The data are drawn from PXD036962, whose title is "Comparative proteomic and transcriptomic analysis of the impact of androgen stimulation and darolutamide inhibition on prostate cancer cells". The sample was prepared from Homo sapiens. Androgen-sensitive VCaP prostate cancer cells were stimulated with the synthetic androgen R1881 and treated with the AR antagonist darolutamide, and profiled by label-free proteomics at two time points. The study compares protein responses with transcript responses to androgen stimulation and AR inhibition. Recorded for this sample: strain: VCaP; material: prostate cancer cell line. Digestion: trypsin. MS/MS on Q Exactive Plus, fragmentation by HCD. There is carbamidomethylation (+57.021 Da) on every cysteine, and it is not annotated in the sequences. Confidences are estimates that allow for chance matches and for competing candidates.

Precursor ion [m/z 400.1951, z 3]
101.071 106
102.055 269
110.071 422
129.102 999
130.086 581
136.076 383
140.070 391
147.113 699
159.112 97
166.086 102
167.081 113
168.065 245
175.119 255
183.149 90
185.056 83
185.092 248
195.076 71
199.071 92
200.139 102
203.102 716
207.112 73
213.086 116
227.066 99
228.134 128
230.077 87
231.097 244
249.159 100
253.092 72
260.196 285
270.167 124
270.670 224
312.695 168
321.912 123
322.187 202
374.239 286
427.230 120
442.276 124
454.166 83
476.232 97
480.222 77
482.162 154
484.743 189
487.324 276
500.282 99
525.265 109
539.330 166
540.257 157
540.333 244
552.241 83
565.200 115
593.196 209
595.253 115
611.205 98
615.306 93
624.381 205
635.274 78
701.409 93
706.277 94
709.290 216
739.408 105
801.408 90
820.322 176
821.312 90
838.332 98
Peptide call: TEN(+0.98)NDHINLK
Chance of being right: 0.90
Also possible: TENN(+0.98)DHINLK (0.10)
Too few site-determining ions to place the modification firmly.
Mods: deamidation on N3
Formula: C49H79N15O20
Calculated monoisotopic mass: 1197.5626 Da
Precursor error: +0.7 ppm
Matched intensity: 50%
Bond coverage: 8 of 9
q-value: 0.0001
Source protein: Small ubiquitin-related modifier 2 (SUMO2, P61956)
Position in protein: 12-21
Residues whose order the peaks leave open: T1-E2
Ion assignments (best match): 129.102 (y1-18); 203.102 (a2); 147.113 (y1); 130.086 (y1-17); 110.071 (immonium H); 374.239 (y3); 260.196 (y2); 487.324 (y4); 102.055 (immonium E); 231.097 (b2); 624.381 (y5); 484.743 (y8^2+); 312.695 (y5^2+); 540.257 (y9-18^2+); 482.162 (int. N(+0.98)NDH); 427.230 (y7^2+); 213.086 (b2-18); 739.408 (y6); 476.232 (y8-17^2+); 480.222 (int. NDHI)